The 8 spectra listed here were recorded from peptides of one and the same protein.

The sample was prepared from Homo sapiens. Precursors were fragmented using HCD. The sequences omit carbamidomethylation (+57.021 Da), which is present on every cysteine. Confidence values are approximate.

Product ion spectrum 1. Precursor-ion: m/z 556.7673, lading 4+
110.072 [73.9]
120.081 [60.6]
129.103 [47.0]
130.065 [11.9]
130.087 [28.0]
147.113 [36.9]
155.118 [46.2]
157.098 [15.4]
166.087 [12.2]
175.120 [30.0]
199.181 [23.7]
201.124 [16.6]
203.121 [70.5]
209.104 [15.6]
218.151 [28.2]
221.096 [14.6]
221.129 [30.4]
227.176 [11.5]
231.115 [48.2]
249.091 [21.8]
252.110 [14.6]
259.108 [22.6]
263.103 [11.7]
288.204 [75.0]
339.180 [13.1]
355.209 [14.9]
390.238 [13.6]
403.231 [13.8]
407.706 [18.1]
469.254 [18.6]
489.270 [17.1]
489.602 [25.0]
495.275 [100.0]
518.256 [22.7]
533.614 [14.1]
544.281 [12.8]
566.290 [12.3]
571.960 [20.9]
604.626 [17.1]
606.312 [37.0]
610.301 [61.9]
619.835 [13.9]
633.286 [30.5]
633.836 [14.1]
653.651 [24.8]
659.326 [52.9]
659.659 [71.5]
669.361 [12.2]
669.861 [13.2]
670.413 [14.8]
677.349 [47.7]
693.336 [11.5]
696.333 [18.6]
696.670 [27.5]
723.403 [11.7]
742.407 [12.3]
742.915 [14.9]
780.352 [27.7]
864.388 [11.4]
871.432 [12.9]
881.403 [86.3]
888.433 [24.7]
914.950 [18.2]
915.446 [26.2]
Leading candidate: M(+15.99)TFDDDIRVPFGHAHNHAK
Reliability: 0.99
Other possibilities: n/a
What each peak is:
147.113,y1
218.151,y2
355.209,y3
469.254,y4
606.312,y5
677.349,y6
339.180,y6^2
407.706,y7^2
871.432,y8
742.407,y13^2
495.275,y13^3
533.614,y14^3
571.960,y15^3
914.950,y16^2
610.301,y16^3
659.326,y17^3
249.091,b2
129.103,y1-H2O
130.087,y1-NH3
201.124,y2-NH3
221.096,a2
209.104,int. HA
252.110,int. HN
263.103,int. FD
110.072,Imm-H
120.081,Imm-F
659.659,y17^3 M+1
742.915,y13^2 M+1
915.446,y16^2 M+1

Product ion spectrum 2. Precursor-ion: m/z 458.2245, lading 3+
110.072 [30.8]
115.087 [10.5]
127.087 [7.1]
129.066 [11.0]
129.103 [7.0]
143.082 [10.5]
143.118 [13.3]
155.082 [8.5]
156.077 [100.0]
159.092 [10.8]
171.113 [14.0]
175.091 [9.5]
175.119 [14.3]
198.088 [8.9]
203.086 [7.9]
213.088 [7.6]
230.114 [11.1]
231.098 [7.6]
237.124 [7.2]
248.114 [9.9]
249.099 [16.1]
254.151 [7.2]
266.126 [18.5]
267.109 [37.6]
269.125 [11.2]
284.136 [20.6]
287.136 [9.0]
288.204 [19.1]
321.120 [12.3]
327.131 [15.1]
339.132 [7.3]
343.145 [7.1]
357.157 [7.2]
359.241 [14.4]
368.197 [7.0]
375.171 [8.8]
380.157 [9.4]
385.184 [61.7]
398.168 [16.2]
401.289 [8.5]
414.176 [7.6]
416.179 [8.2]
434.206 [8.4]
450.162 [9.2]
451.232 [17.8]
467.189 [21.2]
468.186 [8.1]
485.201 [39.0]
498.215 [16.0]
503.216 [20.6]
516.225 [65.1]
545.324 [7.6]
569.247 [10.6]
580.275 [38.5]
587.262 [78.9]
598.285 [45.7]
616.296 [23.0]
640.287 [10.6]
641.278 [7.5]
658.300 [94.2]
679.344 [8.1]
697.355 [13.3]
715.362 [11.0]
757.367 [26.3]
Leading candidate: AGGTESIVAAMTQH
Reliability: 0.99
Other possibilities: n/a
What each peak is:
156.077,y1
284.136,y2
385.184,y3
516.225,y4
587.262,y5
658.300,y6
757.367,y7
129.066,b2
287.136,b4
416.179,b5
503.216,b6
616.296,b7
715.362,b8
266.126,y2-H2O
267.109,y2-NH3
498.215,y4-H2O
569.247,y5-H2O
640.287,y6-H2O
641.278,y6-NH3
269.125,b4-H2O
398.168,b5-H2O
485.201,b6-H2O
598.285,b7-H2O
697.355,b8-H2O
115.087,int. AA-CO
143.082,int. AA
143.118,int. VA-CO
171.113,int. VA
175.091,int. AM-CO
203.086,int. AM
213.088,int. TE-H2O
230.114,int. TQ
231.098,int. TE
375.171,int. AAMT
110.072,Imm-H

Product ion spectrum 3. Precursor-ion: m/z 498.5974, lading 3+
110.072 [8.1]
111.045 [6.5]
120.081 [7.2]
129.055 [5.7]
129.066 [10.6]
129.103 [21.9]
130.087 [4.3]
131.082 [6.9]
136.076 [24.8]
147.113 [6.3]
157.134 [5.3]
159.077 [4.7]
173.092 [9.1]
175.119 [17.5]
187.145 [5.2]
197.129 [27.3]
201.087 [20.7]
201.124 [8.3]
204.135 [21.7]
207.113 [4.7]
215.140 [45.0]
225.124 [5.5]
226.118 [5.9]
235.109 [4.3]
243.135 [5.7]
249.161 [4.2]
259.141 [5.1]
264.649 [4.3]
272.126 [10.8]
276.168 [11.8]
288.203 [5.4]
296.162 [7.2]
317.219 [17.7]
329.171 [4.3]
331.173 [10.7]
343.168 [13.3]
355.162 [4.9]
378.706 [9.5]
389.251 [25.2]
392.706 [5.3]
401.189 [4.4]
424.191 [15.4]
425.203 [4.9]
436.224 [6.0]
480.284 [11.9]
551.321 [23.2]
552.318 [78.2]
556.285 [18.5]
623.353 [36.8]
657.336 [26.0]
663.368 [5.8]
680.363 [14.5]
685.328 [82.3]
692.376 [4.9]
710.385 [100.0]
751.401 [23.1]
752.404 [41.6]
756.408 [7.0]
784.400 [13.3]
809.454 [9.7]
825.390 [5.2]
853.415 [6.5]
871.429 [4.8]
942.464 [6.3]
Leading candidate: SSRPQEVSAYLTR
Reliability: 0.99
Other possibilities: n/a
What each peak is:
175.119,y1
276.168,y2
389.251,y3
552.318,y4
623.353,y5
710.385,y6
809.454,y7
331.173,b3
556.285,b5
685.328,b6
343.168,b6^2
784.400,b7
392.706,b7^2
871.429,b8
942.464,b9
259.141,y2-NH3
692.376,y6-H2O
853.415,b8-H2O
657.336,a6
131.082,int. SA-CO
159.077,int. SA
187.145,int. LT-CO
197.129,int. LT-H2O
207.113,int. AY-CO
215.140,int. LT
226.118,int. PQ
235.109,int. AY
355.162,int. PQE
136.076,Imm-Y

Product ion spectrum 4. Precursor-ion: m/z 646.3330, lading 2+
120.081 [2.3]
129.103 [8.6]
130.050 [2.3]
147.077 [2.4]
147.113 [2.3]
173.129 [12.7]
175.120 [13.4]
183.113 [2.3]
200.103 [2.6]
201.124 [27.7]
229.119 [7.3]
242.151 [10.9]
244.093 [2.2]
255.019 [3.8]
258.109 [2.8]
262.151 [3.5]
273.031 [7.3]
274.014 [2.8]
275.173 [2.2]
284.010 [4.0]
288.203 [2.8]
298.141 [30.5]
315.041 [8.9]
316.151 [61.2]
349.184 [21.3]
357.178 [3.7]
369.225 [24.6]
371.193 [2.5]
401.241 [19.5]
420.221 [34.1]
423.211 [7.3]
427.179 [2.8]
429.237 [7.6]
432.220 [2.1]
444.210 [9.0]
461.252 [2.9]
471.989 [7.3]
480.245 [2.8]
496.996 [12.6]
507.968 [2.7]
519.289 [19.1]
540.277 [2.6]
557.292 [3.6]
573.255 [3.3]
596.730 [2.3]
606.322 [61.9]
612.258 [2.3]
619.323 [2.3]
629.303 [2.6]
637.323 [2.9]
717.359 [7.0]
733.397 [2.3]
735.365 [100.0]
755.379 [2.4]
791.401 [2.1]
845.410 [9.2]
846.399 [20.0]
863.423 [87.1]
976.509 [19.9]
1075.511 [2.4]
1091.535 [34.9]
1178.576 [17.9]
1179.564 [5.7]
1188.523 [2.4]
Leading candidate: LSDLQESVASSR
Reliability: 0.99
Other possibilities: n/a
What each peak is:
175.120,y1
262.151,y2
349.184,y3
420.221,y4
519.289,y5
606.322,y6
735.365,y7
863.423,y8
432.220,y8^2
976.509,y9
1091.535,y10
1178.576,y11
201.124,b2
316.151,b3
429.237,b4
557.292,b5
717.359,y7-H2O
845.410,y8-H2O
846.399,y8-NH3
423.211,y8-H2O^2
480.245,y9-NH3^2
183.113,b2-H2O
298.141,b3-H2O
173.129,a2
401.241,a4
637.323,parent-H2O^2
229.119,int. DL
242.151,int. LQ
258.109,int. QE
357.178,int. DLQ
371.193,int. LQE
444.210,int. SDLQ

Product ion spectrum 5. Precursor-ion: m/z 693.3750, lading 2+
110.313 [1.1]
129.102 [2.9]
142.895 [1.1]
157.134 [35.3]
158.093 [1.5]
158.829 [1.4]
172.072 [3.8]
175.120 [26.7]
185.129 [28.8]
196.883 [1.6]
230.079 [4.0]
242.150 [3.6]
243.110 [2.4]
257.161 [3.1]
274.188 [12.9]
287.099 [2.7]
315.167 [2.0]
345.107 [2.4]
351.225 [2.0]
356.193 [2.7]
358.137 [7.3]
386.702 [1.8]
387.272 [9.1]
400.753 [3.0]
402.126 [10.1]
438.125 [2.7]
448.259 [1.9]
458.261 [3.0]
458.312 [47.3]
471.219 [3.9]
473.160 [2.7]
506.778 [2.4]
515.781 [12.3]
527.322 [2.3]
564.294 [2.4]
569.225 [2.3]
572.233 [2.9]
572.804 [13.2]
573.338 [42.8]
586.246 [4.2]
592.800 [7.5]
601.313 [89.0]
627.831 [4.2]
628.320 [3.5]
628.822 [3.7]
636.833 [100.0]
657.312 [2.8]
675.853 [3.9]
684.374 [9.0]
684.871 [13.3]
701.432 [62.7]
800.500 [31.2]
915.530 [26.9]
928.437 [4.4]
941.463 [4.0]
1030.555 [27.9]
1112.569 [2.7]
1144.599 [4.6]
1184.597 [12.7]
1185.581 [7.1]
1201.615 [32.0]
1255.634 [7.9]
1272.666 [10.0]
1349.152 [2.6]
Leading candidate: IAGNDDVKDAIVR
Reliability: 0.99
Other possibilities: n/a
What each peak is:
175.120,y1
274.188,y2
387.272,y3
458.312,y4
573.338,y5
701.432,y6
800.500,y7
400.753,y7^2
915.530,y8
458.261,y8^2
1030.555,y9
515.781,y9^2
1144.599,y10
572.804,y10^2
1201.615,y11
601.313,y11^2
1272.666,y12
636.833,y12^2
185.129,b2
242.150,b3
356.193,b4
471.219,b5
586.246,b6
928.437,b9
1112.569,b11
158.093,y1-NH3
257.161,y2-NH3
506.778,y9-H2O^2
564.294,y10-NH3^2
1184.597,y11-NH3
592.800,y11-NH3^2
1255.634,y12-NH3
627.831,y12-H2O^2
628.320,y12-NH3^2
569.225,b6-NH3
157.134,a2
684.374,parent-H2O^2
172.072,int. GN
230.079,int. ND
243.110,int. AGN
287.099,int. GND
315.167,int. KDA
345.107,int. NDD
358.137,int. AGND
402.126,int. GNDD
628.822,y12-NH3^2 M+1
684.871,parent-H2O^2 M+1

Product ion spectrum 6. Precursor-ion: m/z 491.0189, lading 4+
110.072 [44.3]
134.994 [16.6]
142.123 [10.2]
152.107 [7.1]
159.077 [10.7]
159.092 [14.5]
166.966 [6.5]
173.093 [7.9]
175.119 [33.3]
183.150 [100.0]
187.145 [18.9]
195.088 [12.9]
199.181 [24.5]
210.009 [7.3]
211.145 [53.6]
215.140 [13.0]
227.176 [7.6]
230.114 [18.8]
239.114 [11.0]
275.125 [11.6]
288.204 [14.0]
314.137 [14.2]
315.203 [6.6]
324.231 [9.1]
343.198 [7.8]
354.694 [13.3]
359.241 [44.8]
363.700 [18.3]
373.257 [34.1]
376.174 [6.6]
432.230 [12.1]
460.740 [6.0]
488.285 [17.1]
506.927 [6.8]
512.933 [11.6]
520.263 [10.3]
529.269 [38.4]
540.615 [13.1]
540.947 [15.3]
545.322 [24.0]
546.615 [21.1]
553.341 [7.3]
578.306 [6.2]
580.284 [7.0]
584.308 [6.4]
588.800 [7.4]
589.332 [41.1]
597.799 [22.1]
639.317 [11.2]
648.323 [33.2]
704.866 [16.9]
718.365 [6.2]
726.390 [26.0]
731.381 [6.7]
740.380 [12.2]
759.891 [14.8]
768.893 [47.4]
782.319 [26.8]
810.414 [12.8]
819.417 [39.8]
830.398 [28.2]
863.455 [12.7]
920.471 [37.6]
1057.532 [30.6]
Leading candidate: PLLTGAITHHGHHTDVVR
Reliability: 0.99
Other possibilities: n/a
What each peak is:
175.119,y1
373.257,y3
488.285,y4
589.332,y5
726.390,y6
363.700,y6^2
863.455,y7
432.230,y7^2
920.471,y8
460.740,y8^2
1057.532,y9
529.269,y9^2
597.799,y10^2
648.323,y11^2
704.866,y12^2
740.380,y13^2
768.893,y14^2
512.933,y14^3
819.417,y15^2
546.615,y15^3
584.308,y16^3
211.145,b2
324.231,b3
553.341,b6
354.694,y6-H2O^2
520.263,y9-H2O^2
639.317,y11-H2O^2
731.381,y13-H2O^2
759.891,y14-H2O^2
810.414,y15-H2O^2
183.150,a2
159.077,int. TG
187.145,int. LT-CO
195.088,int. HG
199.181,int. LL-CO
215.140,int. LT
227.176,int. LL
230.114,int. TGA
239.114,int. TH
275.125,int. HH
343.198,int. LTGA
376.174,int. THH
110.072,Imm-H

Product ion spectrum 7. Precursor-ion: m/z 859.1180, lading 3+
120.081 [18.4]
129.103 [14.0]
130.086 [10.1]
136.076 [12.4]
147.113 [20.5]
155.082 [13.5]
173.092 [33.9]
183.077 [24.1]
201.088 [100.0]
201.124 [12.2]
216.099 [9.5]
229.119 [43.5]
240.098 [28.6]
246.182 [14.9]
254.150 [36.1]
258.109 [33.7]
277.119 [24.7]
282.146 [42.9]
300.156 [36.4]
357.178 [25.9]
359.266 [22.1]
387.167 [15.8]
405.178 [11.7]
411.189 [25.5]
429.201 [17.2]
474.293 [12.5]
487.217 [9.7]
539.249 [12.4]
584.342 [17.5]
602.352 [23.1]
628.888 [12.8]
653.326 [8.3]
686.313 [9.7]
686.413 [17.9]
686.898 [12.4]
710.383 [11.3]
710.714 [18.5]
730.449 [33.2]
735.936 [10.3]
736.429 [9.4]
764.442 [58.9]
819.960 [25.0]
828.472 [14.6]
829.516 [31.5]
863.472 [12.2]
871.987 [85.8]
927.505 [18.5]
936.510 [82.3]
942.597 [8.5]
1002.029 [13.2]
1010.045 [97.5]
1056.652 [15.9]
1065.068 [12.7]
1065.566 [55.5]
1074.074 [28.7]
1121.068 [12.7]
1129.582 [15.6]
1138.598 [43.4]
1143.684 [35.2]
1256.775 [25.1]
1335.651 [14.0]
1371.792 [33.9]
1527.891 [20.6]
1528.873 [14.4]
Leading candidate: EAVEQFESQGVDLSNIVKTAPKVS
Reliability: 0.99
Other possibilities: n/a
What each peak is:
602.352,y6
730.449,y7
829.516,y8
942.597,y9
1056.652,y10
1143.684,y11
1256.775,y12
628.888,y12^2
1371.792,y13
735.936,y14^2
1527.891,y15
764.442,y15^2
828.472,y16^2
871.987,y17^2
936.510,y18^2
1010.045,y19^2
1074.074,y20^2
1138.598,y21^2
201.088,b2
300.156,b3
429.201,b4
584.342,y6-H2O
819.960,y16-NH3^2
863.472,y17-NH3^2
927.505,y18-H2O^2
1065.068,y20-H2O^2
1065.566,y20-NH3^2
1129.582,y21-H2O^2
183.077,b2-H2O
282.146,b3-H2O
411.189,b4-H2O
539.249,b5-H2O
686.313,b6-H2O
173.092,a2
201.124,int. LS
216.099,int. SQ
229.119,int. VE
240.098,int. EQ-H2O
258.109,int. EQ
277.119,int. FE
357.178,int. VEQ
387.167,int. EQF-H2O
405.178,int. EQF
120.081,Imm-F

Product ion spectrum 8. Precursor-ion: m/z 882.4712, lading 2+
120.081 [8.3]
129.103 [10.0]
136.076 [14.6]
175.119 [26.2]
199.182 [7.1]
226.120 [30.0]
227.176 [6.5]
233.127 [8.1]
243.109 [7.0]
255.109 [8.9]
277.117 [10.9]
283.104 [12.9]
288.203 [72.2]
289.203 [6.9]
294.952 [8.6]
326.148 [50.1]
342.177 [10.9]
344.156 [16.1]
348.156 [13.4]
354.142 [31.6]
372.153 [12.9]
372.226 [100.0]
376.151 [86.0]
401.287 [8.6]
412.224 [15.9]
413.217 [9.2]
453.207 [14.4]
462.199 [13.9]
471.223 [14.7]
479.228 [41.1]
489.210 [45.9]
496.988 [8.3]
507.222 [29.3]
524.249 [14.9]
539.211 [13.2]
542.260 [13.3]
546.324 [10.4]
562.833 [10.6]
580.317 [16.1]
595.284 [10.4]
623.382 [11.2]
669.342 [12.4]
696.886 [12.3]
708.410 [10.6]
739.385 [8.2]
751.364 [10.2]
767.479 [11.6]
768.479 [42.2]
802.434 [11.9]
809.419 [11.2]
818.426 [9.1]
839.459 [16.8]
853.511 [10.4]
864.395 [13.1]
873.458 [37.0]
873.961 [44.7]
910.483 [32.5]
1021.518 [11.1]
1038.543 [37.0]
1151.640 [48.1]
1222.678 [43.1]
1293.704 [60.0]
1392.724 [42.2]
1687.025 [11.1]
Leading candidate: EGGGAVAALQAMKAHPQK
Reliability: 0.99
Other possibilities: n/a
What each peak is:
372.226,y3
580.317,y5
708.410,y6
839.459,y7
910.483,y8
1038.543,y9
1151.640,y10
1222.678,y11
1293.704,y12
696.886,y13^2
372.153,b5
471.223,b6
542.260,b7
1392.724,b15
809.419,b17^2
129.103,y1-H2O
1021.518,y9-NH3
283.104,b4-H2O
354.142,b5-H2O
453.207,b6-H2O
524.249,b7-H2O
595.284,b8-H2O
344.156,a5
873.458,parent-H2O^2
873.961,parent-NH3^2
226.120,int. PQ
243.109,int. GGGA

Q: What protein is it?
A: Armadillo repeat-containing protein 6 (ARMC6, Q6NXE6).

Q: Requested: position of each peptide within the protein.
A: EAVEQFESQGVDLSNIVKTAPKVS (57-80), LSDLQESVASSR (95-106), SSRPQEVSAYLTR (104-116), PLLTGAITHHGHHTDVVR (223-240), MTFDDDIRVPFGHAHNHAK (249-267), IAGNDDVKDAIVR (354-366), AGGTESIVAAMTQH (367-380), EGGGAVAALQAMKAHPQK (410-427).

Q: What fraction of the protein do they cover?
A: Coverage by residue: 128 of 501 (26%).